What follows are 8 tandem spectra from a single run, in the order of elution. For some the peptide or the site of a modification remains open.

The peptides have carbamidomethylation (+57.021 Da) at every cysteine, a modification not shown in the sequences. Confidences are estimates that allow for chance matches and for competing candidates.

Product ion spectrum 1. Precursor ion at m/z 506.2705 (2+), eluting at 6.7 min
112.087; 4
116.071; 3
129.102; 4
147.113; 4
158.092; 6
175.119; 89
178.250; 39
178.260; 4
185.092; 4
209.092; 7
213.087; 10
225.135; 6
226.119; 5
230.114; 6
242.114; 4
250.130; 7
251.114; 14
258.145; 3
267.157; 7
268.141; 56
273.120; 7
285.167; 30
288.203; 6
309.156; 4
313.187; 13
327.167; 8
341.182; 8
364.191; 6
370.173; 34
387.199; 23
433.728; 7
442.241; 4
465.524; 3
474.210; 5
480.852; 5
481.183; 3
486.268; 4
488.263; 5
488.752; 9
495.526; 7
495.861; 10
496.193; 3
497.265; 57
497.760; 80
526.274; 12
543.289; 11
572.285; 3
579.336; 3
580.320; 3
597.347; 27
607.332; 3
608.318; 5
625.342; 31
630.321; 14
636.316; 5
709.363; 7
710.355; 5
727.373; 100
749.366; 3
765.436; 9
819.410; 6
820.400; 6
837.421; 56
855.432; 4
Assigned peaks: 175.119 (y(1) +R), 387.199 (y(3) +PD), 486.268 (y(4) +V), 543.289 (y(5) +G), 630.321 (y(6) +S), 727.373 (y(7) +P), 364.191 (y(7)++), 442.241 (y(8)++ +R), 285.167 (b(2) +QR), 526.274 (b(5) +PSG), 625.342 (b(6) +V), 837.421 (b(8) +PD), 158.092 (y(1)-NH3), 273.120 (y(2)-NH3), 370.173 (y(3)-NH3), 709.363 (y(7)-H2O), 433.728 (y(8)-NH3++), 267.157 (b(2)-H2O), 268.141 (b(2)-NH3), 607.332 (b(6)-H2O), 608.318 (b(6)-NH3), 819.410 (b(8)-H2O), 820.400 (b(8)-NH3), 597.347 (a(6)), 497.265 (precursor-H2O++), 497.760 (precursor-NH3++), 185.092 (internal PS), 213.087 (internal PD), 242.114 (internal PSG), 341.182 (internal PSGV), 112.087 (Imm-R-NH3)
Candidates, best first:
- QRPSGVPDR	99%
Calculated monoisotopic mass: 1010.5257 Da; Precursor error: +0.7 ppm; Matched intensity: 77%

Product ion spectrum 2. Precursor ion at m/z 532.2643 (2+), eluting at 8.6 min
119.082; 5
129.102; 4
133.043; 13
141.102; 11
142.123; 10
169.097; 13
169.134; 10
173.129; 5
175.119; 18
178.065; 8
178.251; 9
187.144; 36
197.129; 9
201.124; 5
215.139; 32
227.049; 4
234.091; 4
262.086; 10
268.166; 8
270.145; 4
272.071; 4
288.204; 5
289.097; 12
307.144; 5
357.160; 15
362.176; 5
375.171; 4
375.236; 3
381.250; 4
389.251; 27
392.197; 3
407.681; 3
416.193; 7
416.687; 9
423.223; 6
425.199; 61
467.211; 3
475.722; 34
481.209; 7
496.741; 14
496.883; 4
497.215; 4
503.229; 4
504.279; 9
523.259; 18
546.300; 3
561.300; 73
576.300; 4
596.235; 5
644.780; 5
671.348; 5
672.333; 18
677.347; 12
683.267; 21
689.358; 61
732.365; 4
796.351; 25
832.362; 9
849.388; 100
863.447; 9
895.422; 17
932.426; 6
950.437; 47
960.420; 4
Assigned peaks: none
Candidates, best first: unidentified

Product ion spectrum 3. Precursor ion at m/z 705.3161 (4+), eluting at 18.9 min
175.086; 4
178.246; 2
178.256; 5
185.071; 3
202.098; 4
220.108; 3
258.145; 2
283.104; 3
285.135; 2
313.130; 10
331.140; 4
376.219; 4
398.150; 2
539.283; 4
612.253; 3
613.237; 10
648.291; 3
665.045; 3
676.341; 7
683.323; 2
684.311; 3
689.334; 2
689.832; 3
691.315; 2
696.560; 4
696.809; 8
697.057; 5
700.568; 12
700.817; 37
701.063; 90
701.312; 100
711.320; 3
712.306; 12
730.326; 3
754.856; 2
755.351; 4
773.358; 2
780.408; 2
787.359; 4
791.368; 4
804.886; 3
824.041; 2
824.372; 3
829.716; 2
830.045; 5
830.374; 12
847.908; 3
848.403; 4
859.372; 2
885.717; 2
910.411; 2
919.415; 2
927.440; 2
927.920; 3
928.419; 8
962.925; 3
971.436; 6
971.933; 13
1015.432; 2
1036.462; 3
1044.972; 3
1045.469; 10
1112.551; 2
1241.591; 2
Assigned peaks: 376.219 (y(3) +TQK), 539.283 (y(4) +Y), 676.341 (y(5) +H), 927.440 (y(7) +HN), 689.334 (y(11)++), 754.856 (y(12)++ +M), 847.908 (y(14)++ +SV), 927.920 (y(15)++ +C), 971.436 (y(16)++ +S), 1044.972 (y(17)++ +F), 830.045 (y(21)+++), 331.140 (b(2) +W(ox)Q), 258.145 (y(2)-NH3), 773.358 (y(6)-NH3), 910.411 (y(7)-NH3), 919.415 (y(15)-NH3++), 962.925 (y(16)-NH3++), 1036.462 (y(17)-NH3++), 313.130 (b(2)-H2O), 613.237 (b(5)-H2O), 712.306 (b(6)-H2O), 859.372 (b(7)-H2O), 175.086 (a(1)), 700.817 (precursor-H2O++++), 701.063 (precursor-NH3++++), 398.150 (internal MHE), 701.312 (precursor-NH3++++ iso1), 830.374 (y(21)+++ iso1), 848.403 (y(14)++ iso1), 971.933 (y(16)++ iso1)
Candidates, best first:
- W(ox)QEGNVFSCSVMHEALHNHYTQK	70%
- anything else	30%

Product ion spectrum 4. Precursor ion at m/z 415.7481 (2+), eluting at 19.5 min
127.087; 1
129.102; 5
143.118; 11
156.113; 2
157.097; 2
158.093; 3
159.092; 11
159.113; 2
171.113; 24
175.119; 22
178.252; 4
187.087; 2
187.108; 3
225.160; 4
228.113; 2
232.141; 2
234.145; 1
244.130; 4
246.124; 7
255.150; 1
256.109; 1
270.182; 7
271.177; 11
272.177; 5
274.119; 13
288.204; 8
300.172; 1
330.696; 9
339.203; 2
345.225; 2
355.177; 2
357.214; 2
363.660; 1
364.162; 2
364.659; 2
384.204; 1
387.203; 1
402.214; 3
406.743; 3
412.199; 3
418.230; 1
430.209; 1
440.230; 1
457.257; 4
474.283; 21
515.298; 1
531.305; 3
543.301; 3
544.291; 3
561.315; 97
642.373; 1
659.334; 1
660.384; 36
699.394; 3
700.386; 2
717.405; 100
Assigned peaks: none
Candidates, best first: not identified

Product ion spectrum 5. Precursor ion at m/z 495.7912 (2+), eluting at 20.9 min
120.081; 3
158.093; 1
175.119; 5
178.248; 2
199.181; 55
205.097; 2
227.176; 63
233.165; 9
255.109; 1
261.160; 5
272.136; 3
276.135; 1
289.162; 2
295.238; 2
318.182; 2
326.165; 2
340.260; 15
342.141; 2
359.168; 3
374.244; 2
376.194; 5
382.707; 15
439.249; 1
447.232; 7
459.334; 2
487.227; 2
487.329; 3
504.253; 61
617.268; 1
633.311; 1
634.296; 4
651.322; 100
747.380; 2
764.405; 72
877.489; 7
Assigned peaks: 175.119 (y(1) +R), 764.405 (y(7)), 382.707 (y(7)++), 877.489 (y(8) +L), 439.249 (y(8)++), 227.176 (b(2) +LL), 158.093 (y(1)-NH3), 747.380 (y(7)-NH3), 199.181 (a(2)), 276.135 (internal M(ox)K)
Candidates, best first:
- LLSLGM(ox)KGR	30%
- anything else	70%

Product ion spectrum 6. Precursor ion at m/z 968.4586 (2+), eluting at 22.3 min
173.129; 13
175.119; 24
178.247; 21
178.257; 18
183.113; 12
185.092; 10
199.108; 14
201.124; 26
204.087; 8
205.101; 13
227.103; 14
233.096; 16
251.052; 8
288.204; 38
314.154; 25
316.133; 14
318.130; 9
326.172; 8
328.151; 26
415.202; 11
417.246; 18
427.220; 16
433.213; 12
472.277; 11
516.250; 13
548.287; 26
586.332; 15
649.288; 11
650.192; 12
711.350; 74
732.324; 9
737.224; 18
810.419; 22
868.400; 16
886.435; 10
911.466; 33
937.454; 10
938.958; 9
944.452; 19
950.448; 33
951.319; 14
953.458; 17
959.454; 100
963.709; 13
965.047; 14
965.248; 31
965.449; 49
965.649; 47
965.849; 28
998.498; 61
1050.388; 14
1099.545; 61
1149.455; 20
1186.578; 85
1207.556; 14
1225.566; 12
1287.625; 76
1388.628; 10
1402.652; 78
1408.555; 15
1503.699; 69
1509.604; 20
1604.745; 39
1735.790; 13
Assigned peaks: none
Candidates, best first: unassigned

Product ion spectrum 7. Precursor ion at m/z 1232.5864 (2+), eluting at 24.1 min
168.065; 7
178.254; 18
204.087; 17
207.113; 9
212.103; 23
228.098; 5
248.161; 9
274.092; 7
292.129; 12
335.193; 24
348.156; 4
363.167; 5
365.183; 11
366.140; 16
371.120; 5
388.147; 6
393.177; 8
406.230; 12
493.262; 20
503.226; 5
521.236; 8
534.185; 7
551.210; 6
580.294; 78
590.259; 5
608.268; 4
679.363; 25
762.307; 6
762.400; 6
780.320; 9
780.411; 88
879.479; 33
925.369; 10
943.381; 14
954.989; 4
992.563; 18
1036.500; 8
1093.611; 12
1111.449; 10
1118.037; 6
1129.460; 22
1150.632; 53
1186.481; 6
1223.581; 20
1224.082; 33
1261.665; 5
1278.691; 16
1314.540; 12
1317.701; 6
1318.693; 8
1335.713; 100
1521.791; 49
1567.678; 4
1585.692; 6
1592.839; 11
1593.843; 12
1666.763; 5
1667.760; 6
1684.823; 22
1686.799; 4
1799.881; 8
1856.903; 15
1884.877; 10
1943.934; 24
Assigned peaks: 248.161 (y(2) +TK), 335.193 (y(3) +S), 406.230 (y(4) +A), 493.262 (y(5) +S), 580.294 (y(6) +S), 679.363 (y(7) +V), 780.411 (y(8) +T), 879.479 (y(9) +V), 992.563 (y(10) +L), 1093.611 (y(11) +T), 1150.632 (y(12) +G), 1278.691 (y(13) +Q), 1335.713 (y(14) +G), 1521.791 (y(15) +W), 943.381 (b(8)), 1129.460 (b(9) +W), 1186.481 (b(10) +G), 1314.540 (b(11) +Q), 1585.692 (b(14) +GTL), 1884.877 (b(17) +VTV), 762.400 (y(8)-H2O), 1261.665 (y(13)-NH3), 1317.701 (y(14)-H2O), 1318.693 (y(14)-NH3), 925.369 (b(8)-H2O), 1111.449 (b(9)-H2O), 1567.678 (b(14)-H2O), 1223.581 (precursor-H2O++), 1224.082 (precursor-H2O++ iso1)
Candidates, best first:
- DTAMFFAHWGQGTLVTVSSASTK with a sodium ion in place of a proton (+21.982 Da); the site is not settled	90%

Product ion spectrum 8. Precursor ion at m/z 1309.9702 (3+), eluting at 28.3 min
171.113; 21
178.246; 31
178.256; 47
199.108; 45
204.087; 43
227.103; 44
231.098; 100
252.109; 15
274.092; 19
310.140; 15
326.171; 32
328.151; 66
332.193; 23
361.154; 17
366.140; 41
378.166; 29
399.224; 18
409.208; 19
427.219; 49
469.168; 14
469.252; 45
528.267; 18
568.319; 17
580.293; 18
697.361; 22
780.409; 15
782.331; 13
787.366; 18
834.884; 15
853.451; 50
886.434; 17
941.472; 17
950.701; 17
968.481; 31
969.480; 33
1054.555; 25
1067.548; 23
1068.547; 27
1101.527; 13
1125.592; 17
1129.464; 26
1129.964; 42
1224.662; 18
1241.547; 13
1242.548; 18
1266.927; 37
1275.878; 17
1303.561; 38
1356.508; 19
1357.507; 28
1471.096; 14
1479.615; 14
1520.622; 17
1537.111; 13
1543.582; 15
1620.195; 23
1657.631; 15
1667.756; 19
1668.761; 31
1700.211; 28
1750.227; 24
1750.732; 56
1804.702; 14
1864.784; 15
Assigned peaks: 231.098 (y(2) +PD), 378.166 (y(3) +F), 941.472 (b(8)), 1054.555 (b(9) +L), 1125.592 (b(10) +A), 1224.662 (b(11) +V)
Candidates, best first:
- LQVGEEVWLAVNDYYDM(ox)VGIQGSDSVFSGFLLFPD with an M+2 precursor	55%
- anything else	45%

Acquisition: organism=Homo sapiens. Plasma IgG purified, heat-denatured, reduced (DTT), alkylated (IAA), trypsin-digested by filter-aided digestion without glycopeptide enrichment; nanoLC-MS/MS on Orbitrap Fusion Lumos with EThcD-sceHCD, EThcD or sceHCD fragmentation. Experimental condition: material: blood plasma IgG; clinical group: healthy control. Cleavage enzyme: trypsin. MS/MS on Orbitrap Fusion Lumos, fragmentation by HCD.